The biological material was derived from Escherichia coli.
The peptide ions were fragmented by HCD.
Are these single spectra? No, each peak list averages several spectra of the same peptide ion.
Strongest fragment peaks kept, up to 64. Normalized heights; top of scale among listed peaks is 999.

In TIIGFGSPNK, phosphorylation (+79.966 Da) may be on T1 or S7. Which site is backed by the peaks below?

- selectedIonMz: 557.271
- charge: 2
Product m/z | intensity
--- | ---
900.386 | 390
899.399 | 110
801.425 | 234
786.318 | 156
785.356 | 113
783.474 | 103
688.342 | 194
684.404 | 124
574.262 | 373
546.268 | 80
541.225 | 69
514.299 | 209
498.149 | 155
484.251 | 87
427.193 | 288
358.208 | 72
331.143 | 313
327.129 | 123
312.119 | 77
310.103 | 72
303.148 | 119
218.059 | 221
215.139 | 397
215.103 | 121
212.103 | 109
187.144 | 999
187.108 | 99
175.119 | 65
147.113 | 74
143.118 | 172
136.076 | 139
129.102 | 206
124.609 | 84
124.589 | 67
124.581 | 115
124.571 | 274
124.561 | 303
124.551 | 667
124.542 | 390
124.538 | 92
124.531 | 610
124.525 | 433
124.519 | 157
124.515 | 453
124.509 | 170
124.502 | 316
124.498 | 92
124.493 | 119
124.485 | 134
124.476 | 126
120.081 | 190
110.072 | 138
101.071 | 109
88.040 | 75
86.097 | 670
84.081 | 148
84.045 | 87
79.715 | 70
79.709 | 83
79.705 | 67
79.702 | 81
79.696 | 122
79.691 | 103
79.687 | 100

Looking at b2 at 215.139, y7 at 786.318 and y8 at 899.399, the match is with S7, not with T1. The site is S7: TIIGFGS[+79.9663]PNK.

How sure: 0.99
Assignments:
m/z 84.081: imm K-NH3
m/z 86.097: imm L/I
m/z 120.081: imm F
m/z 129.102: y1-H2O
m/z 147.113: y1
m/z 187.144: a2
m/z 215.139: b2
m/z 358.208: y3
m/z 484.251: y5-H3PO4
m/z 514.299: b5-H2O
m/z 688.342: y7-H3PO4
m/z 786.318: y7
m/z 801.425: y8-H3PO4
m/z 899.399: y8